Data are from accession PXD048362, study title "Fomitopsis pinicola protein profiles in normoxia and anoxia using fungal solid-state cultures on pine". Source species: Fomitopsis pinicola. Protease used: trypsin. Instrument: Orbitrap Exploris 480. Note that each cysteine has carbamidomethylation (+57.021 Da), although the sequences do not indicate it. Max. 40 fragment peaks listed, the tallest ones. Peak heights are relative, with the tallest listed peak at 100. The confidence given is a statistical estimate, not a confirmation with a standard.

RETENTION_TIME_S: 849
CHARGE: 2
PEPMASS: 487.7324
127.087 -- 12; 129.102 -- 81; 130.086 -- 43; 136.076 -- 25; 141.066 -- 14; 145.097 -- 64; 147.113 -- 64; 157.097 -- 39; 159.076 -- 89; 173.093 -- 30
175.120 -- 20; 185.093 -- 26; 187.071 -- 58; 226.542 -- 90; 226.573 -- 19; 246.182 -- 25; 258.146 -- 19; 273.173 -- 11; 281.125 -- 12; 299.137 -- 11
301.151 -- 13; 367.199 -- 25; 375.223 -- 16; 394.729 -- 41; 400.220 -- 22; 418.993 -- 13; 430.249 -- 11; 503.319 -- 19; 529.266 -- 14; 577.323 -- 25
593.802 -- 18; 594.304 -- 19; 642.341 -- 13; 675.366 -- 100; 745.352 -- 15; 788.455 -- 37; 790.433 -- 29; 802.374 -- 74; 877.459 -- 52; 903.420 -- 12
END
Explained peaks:
- y1+ +K, 147.113
- y3+ +GY, 367.199
- y6+ +SYQ, 745.352
- y7+ +G, 802.374
- y8+ +T, 903.420
- b2+ +AT, 173.093
- y1-H2O+, 129.102
- y1-NH3+, 130.086
- b4-H2O+, 299.137
- a2+, 145.097
- Y immonium, 136.076
Putative peptide: ATGSYQGYK
Estimated confidence: 0.99
Formula: C43H63N11O15
Share of listed intensity explained: 34%
Bond coverage: 5 of 8
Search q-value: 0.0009
Probable co-eluting peptide: DALGDKVEK/2 at m/z 487.76, with b2+ 187.071, y3+ 375.223, y4+ 503.319, y6+ 675.366, y7+ 788.455